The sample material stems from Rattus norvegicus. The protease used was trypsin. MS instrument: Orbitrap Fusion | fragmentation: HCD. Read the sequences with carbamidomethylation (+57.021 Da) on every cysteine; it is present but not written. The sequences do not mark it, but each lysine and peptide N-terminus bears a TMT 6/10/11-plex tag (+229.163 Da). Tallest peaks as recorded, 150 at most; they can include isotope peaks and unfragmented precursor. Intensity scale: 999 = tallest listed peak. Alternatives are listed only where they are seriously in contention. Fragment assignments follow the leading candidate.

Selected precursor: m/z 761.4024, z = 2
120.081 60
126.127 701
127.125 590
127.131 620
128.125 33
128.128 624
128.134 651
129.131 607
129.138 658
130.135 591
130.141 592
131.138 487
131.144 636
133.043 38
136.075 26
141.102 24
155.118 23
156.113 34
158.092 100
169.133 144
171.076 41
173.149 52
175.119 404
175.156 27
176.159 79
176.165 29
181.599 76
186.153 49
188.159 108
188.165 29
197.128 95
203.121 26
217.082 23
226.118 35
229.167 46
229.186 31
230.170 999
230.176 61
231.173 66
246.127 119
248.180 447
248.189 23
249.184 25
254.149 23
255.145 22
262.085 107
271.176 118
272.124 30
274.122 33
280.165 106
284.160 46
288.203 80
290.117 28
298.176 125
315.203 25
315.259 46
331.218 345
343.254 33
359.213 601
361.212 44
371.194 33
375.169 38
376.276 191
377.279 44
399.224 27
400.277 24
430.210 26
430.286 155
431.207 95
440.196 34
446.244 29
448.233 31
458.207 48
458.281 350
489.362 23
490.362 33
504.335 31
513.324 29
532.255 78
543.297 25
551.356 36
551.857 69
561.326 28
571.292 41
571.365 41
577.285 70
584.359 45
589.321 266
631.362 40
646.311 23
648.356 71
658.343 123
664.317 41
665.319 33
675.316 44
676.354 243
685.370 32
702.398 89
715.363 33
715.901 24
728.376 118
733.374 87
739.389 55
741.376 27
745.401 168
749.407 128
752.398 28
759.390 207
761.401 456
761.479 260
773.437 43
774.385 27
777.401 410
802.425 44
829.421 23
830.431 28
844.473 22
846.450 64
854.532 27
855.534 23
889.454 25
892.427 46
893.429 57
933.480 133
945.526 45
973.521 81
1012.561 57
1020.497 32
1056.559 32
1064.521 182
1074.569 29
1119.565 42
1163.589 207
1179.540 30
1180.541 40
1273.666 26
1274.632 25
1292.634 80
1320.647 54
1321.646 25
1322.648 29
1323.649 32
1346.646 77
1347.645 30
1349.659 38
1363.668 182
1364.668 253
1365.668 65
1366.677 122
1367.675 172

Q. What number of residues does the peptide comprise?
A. 11 amino acid residues.

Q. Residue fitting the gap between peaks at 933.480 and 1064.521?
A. For a gap of 131.041, the match is methionine (M), with residue mass 131.040.

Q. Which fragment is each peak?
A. 175.119 [y1 +R], 288.203 [y2 +L], 448.233 [y3 +C], 648.356 [y5 +VT], 745.401 [y6 +P], 846.450 [y7 +T], 933.480 [y8 +S], 1064.521 [y9 +M], 1163.589 [y10 +V], 359.213 [b1 +E], 458.281 [b2 +V], 589.321 [b3 +M], 676.354 [b4 +S], 777.401 [b5 +T], 973.521 [b7 +PV], 1074.569 [b8 +T], 158.092 [y1-NH3], 271.176 [y2-NH3], 431.207 [y3-NH3], 532.255 [y4-NH3], 728.376 [y6-NH3], 829.421 [y7-NH3], 658.343 [b4-H2O], 759.390 [b5-H2O], 1056.559 [b8-H2O], 331.218 [a1], 430.286 [a2], 561.326 [a3], 749.407 [a5], 945.526 [a7], 752.398 [prec-H2O++], 761.401 [prec++], 169.133 [internal PV-CO], 197.128 [internal PV], 246.127 [internal CL-CO], 262.085 [internal TC], 274.122 [internal CL], 280.165 [internal TPV-H2O], 298.176 [internal TPV], 375.169 [internal TCL], 399.224 [internal TPVT], 458.207 [internal PVTC], 571.292 [internal PVTCL], 133.043 [immonium C(cam)], 230.170 [cleaved tag], 126.127 [reporter ion], 127.125 [reporter ion], 127.131 [reporter ion], 128.125 [reporter ion], 128.128 [reporter ion], 128.134 [reporter ion], 129.131 [reporter ion], 129.138 [reporter ion], 130.135 [reporter ion], 130.141 [reporter ion], 131.138 [reporter ion], 131.144 [reporter ion], 231.173 [cleaved tag iso1]

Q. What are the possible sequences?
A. EVMSTPVTCLR 0.99

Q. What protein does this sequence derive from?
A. H(+)/Cl(-) exchange transporter 7 (Clcn7, P51799), residues 627 to 637.